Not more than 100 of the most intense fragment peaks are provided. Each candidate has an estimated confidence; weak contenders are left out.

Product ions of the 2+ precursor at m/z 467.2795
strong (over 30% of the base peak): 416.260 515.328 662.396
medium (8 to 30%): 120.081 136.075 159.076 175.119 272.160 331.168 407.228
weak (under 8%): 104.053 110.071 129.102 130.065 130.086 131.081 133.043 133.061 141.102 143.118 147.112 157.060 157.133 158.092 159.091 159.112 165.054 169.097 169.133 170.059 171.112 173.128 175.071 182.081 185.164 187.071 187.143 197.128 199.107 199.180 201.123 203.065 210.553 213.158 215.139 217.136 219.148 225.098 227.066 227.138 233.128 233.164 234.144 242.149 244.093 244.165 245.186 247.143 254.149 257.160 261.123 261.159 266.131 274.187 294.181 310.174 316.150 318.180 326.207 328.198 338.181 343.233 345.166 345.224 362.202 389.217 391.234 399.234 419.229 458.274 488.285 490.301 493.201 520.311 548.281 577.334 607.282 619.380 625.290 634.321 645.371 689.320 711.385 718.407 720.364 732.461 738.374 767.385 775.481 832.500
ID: TGIFVAAVR
ID confidence: 0.99
Modifications: none; Chemical formula: C43H72N12O11; Mass error: +0.1 ppm; Cleavages seen: 8 of 8; Source protein: Tight junction protein ZO-1-like isoform X1 (LOC116307187, A0A6P8J083); Protein positions: 672-680; Neutral mass: 932.544 Da; Residues the ladder does not order: none
Fragment assignments: {"662.396": "y_6", "515.328": "y_5", "416.260": "y_4", "120.081": "immonium F", "272.160": "b_3", "159.076": "b_2", "175.119": "y_1", "775.481": "y_7", "233.164": "int IF-CO", "832.500": "y_8", "219.148": "int FV-CO", "345.224": "y_3", "131.081": "a_2", "261.159": "int IF", "257.160": "y_2-NH3", "318.180": "int GIF", "247.143": "int FV", "143.118": "int GI-CO", "274.187": "y_2", "399.234": "y_4-NH3", "389.217": "int FVAA", "244.165": "a_3", "242.149": "int VAA", "171.112": "int GI", "328.198": "y_3-NH3", "158.092": "y_1-NH3", "419.229": "b_4", "645.371": "y_6-NH3", "391.234": "a_4", "254.149": "b_3-H2O", "458.274": "p-H2O^2+"}

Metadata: Taxon: Actinia fragacea. Conditions of this sample: material: nematocysts; extract: SDT buffer protein extract, trypsin digest. Digestion of the proteins employed trypsin. The experiment used Q Exactive HF as its mass spectrometer.